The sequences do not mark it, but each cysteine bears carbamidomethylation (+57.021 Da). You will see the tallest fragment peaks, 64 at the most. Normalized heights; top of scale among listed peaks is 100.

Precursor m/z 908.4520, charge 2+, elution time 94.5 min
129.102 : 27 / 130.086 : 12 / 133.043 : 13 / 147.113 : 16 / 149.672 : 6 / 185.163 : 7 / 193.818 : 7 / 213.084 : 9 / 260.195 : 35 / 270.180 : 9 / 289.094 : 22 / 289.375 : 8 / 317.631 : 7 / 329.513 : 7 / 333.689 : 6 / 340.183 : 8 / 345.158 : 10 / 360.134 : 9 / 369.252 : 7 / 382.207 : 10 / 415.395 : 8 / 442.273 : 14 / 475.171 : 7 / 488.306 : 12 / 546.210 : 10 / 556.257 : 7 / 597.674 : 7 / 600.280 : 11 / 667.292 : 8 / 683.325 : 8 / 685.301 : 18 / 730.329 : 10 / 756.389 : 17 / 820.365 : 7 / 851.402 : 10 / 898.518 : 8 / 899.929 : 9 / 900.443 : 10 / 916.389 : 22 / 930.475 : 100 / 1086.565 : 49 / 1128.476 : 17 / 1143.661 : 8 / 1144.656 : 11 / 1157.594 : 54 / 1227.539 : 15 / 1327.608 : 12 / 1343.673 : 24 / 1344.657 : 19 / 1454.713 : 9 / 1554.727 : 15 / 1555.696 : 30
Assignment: IACQWAGVPLEESEVK
Reliability: 90%
Mods: only the fixed ones
Monoisotopic mass: 1814.8873 Da
Precursor mass error: +1.2 ppm
Bond coverage: 6 of 15
Protein match: Fatty acid beta-hydroxylating cytochrome P450 (BATR1942_19655, A0ABN3ZH56)
Protein positions: 147-162
Protein's organism: Bacillus atrophaeus
Observed mass: 1814.889 Da
Residues whose order the peaks leave open: I1-C3, G7-V8, P9-V15
Annotated peaks: 147.11 (y1), 930.48 (y8), 1086.57 (y10), 1157.59 (y11), 1343.67 (y12), 345.16 (b3), 730.33 (b6), 129.10 (y1-H2O), 130.09 (y1-NH3), 1454.71 (y13-NH3), 899.93 (precursor-NH3++), 340.18 (int. PLE), 360.13 (int. ACQ), 475.17 (int. CQW), 546.21 (int. ACQW), 556.26 (int. PLEES), 685.30 (int. PLEESE), 133.04 (imm. C(cam))

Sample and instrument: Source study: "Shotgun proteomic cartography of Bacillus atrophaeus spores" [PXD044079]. Source species: Bacillus atrophaeus ATCC 9372. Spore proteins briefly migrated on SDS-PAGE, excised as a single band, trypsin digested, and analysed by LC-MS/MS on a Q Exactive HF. The proteins underwent trypsin digestion. Mass spectrometer used: Q Exactive HF.